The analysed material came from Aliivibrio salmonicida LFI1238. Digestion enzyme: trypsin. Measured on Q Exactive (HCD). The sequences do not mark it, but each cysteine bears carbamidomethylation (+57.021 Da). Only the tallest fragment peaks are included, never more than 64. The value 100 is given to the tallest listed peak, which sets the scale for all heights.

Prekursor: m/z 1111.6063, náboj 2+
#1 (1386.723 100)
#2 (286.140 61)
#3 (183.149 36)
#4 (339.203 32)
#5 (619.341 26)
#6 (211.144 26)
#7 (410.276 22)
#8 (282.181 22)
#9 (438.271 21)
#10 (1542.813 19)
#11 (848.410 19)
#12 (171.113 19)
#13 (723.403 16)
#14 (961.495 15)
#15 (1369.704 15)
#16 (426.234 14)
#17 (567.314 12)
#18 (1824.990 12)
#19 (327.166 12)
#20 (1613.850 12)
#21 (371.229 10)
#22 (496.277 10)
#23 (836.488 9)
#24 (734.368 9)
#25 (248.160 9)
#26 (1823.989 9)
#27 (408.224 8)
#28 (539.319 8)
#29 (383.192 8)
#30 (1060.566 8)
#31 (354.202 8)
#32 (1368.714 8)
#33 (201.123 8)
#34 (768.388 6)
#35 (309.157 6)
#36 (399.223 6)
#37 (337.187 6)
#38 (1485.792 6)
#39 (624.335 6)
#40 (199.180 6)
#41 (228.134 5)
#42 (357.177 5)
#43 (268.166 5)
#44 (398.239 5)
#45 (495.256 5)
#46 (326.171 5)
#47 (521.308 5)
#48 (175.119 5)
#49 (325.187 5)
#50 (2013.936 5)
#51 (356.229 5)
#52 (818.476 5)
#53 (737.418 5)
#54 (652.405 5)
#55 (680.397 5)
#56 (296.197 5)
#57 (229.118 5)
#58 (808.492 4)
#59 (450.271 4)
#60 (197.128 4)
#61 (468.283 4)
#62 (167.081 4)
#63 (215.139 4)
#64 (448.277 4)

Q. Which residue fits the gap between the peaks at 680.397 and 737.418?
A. Spacing 57.021 -> glycine (G), residue mass 57.021.

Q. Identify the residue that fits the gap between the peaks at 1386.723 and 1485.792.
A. The difference is 99.069, which corresponds to valine (V), residue mass 99.068.

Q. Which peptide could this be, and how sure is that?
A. GLDLPIAGVPTQVINDGNSITK
ID confidence: secure, 99%
Runners-up: n/a

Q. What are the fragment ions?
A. 171.113: b2+, 183.149: int(LP-CO), 197.128: int(VP), 201.123: int(SI), 211.144: int(LP), 215.139: int(IT), 228.134: int(QV), 229.118: int(LD), 248.160: y2+, 282.181: int(PIA), 286.140: b3+, 309.157: int(PTQ-H2O), 325.187: int(AGVP), 326.171: int(DLP), 327.166: int(PTQ), 339.203: int(PIAG), 371.229: a4+, 399.223: b4+, 426.234: int(VPTQ), 438.271: int(PIAGV), 448.277: y4+, 468.283: a5+, 496.277: b5+, 539.319: int(PTQVI), 619.341: y6+, 652.405: a7+, 680.397: b7+, 734.368: y7+, 737.418: b8+, 808.492: a9+, 818.476: b9-H2O+, 836.488: b9+, 848.410: y8+, 961.495: y9+, 1060.566: y10+, 1368.714: y13-H2O+, 1369.704: y13-NH3+, 1386.723: y13+, 1485.792: y14+, 1542.813: y15+, 1613.850: y16+, 1823.989: y18+, 1824.990: y18+ isotope

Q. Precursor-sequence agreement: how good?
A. The m/z should be 1111.6050 in theory, so the error is +1.2 ppm.

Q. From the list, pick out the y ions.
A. y2, y4, y6, y7, y8, y9, y10, y13, y14, y15, y16 and y18.